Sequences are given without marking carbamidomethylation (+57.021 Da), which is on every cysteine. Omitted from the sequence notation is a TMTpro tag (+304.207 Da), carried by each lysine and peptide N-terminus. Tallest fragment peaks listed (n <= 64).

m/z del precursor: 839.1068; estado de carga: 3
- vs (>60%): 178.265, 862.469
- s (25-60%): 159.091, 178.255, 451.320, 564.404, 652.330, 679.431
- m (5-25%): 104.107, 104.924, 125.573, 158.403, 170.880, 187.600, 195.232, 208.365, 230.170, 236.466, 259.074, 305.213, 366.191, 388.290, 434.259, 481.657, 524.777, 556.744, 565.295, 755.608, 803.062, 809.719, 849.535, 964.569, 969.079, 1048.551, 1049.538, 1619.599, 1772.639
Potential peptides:
- EMSPLWEM(ox)VQDGIDLK, 0.99
Chemical formula: C99[13C]14H181N21[15N]4O34S2
Share of listed intensity explained: 48%
Bond coverage: 10 of 15
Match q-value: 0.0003
Protein's organism: Mus musculus
Residues the ladder does not order: P4-L5, E7-Q10, G12-I13
Explained peaks: 159.091: imm. W, 305.213: whole tag, 434.259: b1, 451.320: y1, 564.404: y2, 565.295: b2, 652.330: b3, 679.431: y3, 849.535: y5, 862.469: b5, 964.569: y6, 1048.551: b6

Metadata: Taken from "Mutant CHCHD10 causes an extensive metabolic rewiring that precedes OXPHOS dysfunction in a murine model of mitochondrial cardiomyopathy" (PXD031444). Species sampled: Mus musculus. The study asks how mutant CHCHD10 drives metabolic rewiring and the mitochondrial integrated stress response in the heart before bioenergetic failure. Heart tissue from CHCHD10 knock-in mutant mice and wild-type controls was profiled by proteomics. Conditions of this sample: material: heart. Peptides were produced with trypsin as the protease. MS instrument: Orbitrap Fusion Lumos | fragmentation: HCD.